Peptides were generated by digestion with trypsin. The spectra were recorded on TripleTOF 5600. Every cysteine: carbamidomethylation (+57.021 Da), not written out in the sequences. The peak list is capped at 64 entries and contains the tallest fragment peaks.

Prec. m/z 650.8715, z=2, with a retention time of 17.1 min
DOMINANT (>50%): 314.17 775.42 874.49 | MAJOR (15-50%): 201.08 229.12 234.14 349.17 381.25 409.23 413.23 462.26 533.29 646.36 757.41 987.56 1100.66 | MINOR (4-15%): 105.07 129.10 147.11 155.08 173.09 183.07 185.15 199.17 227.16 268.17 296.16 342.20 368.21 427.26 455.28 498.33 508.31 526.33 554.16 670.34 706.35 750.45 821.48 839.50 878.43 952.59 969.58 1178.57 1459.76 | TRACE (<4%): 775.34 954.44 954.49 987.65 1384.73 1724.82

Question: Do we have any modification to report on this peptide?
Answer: Modifications to report: none.

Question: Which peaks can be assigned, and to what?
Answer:
- 147.11: y1 +K
- 234.14: y2 +S
- 349.17: y3 +D
- 462.26: y4 +L
- 533.29: y5 +A
- 775.42: y7 +EL
- 874.49: y8 +V
- 987.56: y9 +L
- 1100.66: y10 +L
- 314.17: b3 +EAL
- 427.26: b4 +L
- 526.33: b5 +V
- 839.50: b8 +ELA
- 952.59: b9 +L
- 757.41: y7-H2O
- 296.16: b3-H2O
- 508.31: b5-H2O
- 750.45: b7-H2O
- 821.48: b8-H2O
- 342.20: internal LVE

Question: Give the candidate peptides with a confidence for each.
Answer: EALLVELALDSK
Chance of being right: 99%

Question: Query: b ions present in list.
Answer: b3, b4, b5, b8 and b9.

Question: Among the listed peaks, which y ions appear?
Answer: y1, y2, y3, y4, y5, y7, y8, y9 and y10.

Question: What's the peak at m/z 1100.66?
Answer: At m/z 1100.66: y10, corresponding to the last 10 residues (LLVELALDSK), charge 1+.